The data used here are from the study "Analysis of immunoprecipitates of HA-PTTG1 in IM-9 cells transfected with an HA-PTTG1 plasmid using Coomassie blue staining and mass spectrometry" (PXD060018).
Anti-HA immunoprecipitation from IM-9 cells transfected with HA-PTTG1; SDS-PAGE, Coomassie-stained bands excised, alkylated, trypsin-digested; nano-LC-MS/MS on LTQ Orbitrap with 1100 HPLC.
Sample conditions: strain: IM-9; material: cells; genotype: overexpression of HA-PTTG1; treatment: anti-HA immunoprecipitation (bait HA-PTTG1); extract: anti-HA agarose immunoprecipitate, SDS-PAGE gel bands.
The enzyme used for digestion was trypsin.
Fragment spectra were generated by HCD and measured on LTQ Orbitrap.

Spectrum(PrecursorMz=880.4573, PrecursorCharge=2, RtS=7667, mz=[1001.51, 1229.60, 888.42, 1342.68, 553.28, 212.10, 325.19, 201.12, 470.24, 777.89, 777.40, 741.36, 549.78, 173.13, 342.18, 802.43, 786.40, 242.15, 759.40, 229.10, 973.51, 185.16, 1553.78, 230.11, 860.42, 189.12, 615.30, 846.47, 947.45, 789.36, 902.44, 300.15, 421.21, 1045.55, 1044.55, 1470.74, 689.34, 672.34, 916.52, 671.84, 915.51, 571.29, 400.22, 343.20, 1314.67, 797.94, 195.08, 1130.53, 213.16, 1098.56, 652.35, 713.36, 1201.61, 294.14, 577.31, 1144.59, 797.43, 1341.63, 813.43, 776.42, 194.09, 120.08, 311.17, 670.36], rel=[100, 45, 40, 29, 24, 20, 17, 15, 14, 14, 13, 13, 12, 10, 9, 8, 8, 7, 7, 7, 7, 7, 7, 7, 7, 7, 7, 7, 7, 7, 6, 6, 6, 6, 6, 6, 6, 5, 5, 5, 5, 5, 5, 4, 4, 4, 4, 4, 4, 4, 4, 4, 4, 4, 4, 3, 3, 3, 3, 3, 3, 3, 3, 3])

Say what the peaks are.
y2+ +VA = 189.12 | y7+ = 759.40 | b2+ +VL = 213.16 | b6+ = 741.36 | b7+ +F = 888.42 | b8+ +L = 1001.51 | b9+ +P = 1098.56 | b9++ = 549.78 | b10+ +M = 1229.60 | b10++ = 615.30 | b11+ +L = 1342.68 | b11++ = 671.84 | b12+ +Q = 1470.74 | b13++ +T = 786.40 | y4-H2O+ = 400.22 | b13-H2O+ = 1553.78 | b13-H2O++ = 777.40 | a2+ = 185.16 | a6+ = 713.36 | a7+ = 860.42 | a8+ = 973.51 | a10+ = 1201.61 | internal TV-CO = 173.13 | internal TV = 201.12 | internal QT-H2O = 212.10 | internal PM = 229.10 | internal QT = 230.11 | internal LQ = 242.15 | internal LQT-H2O = 325.19 | internal LPM = 342.18 | internal LQT = 343.20 | internal PMLQ = 470.24 | internal PMLQT = 571.29 | internal PMLQTV = 670.36 | immonium F = 120.08 | b11++ M+1 = 672.34 | b13-H2O++ M+1 = 777.89

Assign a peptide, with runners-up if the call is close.
VLDFEHFLPMLQTVA
Estimated probability: 0.99
Other contenders: none close

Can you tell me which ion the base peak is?
The identity of the m/z 1001.51 peak is b8+: the first 8 residues (VLDFEHFL), charge 1+.